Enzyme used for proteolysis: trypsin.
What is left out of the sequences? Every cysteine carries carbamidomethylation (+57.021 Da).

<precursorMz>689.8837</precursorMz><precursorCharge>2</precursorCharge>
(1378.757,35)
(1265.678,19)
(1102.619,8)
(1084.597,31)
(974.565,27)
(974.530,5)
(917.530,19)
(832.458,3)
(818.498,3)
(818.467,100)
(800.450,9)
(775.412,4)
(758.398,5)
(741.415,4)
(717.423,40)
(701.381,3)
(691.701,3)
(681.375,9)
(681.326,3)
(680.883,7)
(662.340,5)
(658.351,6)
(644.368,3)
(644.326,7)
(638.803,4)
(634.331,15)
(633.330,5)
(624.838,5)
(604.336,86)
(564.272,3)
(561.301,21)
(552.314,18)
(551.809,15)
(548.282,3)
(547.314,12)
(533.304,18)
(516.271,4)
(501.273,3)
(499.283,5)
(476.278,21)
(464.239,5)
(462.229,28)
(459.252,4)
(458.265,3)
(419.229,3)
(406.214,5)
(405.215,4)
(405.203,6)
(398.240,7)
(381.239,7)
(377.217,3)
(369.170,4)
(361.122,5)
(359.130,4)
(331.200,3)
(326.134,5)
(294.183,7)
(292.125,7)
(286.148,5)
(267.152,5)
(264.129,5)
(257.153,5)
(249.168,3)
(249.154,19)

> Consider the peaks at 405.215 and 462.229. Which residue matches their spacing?
The gap is 57.014, which matches glycine (G), residue mass 57.021.

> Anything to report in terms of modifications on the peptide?
No, none to report.

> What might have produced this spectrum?
LYQGVTLGALSTR (high, 99%)

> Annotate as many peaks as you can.
* 249.154 = a2
* 292.125 = int. YQ
* 377.217 = a3
* 405.215 = b3
* 458.265 = y4-H2O
* 459.252 = y4-NH3
* 462.229 = b4
* 476.278 = y4
* 533.304 = a5
* 547.314 = y5
* 551.809 = y11 2+
* 552.314 = y11 2+ M+1
* 561.301 = b5
* 604.336 = y6
* 624.838 = y12-NH3 2+
* 633.330 = y12 2+
* 644.326 = b6-H2O
* 662.340 = b6
* 680.883 = precursor-H2O 2+
* 681.375 = precursor-NH3 2+
* 717.423 = y7
* 758.398 = b7-NH3
* 800.450 = y8-H2O
* 818.467 = y8
* 832.458 = b8
* 917.530 = y9
* 974.565 = y10
* 1084.597 = y11-H2O
* 1102.619 = y11
* 1265.678 = y12
* 1378.757 = precursor

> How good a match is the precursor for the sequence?
Using the theoretical m/z of 689.8881, one obtains an error of -6.4 ppm.

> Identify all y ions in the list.
y4, y5, y6, y7, y8, y9, y10, y11 and y12.